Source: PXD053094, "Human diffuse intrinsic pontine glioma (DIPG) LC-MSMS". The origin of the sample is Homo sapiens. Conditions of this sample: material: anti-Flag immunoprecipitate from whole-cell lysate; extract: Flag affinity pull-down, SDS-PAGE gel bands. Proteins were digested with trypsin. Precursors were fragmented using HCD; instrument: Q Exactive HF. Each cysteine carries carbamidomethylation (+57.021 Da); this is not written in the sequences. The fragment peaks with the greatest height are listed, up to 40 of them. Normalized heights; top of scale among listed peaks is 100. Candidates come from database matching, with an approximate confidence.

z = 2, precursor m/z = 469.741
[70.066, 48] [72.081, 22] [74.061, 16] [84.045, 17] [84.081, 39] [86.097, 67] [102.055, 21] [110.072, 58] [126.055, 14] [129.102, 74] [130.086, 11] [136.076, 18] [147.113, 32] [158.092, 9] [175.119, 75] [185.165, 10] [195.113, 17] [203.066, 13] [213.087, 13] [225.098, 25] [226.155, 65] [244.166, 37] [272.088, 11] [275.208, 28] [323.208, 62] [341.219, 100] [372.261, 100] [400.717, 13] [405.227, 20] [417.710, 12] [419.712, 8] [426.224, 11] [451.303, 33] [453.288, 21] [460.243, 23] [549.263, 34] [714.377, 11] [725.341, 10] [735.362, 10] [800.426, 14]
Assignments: 70.07 -> imm P | 84.05 -> imm Q-NH3 | 84.08 -> imm K-NH3 | 86.10 -> imm L/I | 110.07 -> imm H | 129.10 -> y1-H2O+ | 130.09 -> y1-NH3+ | 147.11 -> y1+ | 225.10 -> b2+ | 226.16 -> y2-H2O+ | 244.17 -> y2+ | 417.71 -> y7-NH3++ | 426.22 -> y7++ | 714.38 -> y6+
Best candidate: SHDQLNPK
Chance of being right: 99%
Elemental formula: C39H63N13O14
Matched intensity: 42%
Bond coverage: 4 of 7
Precursor neutral mass: 937.467 Da
Residues the ladder does not order: D3-N6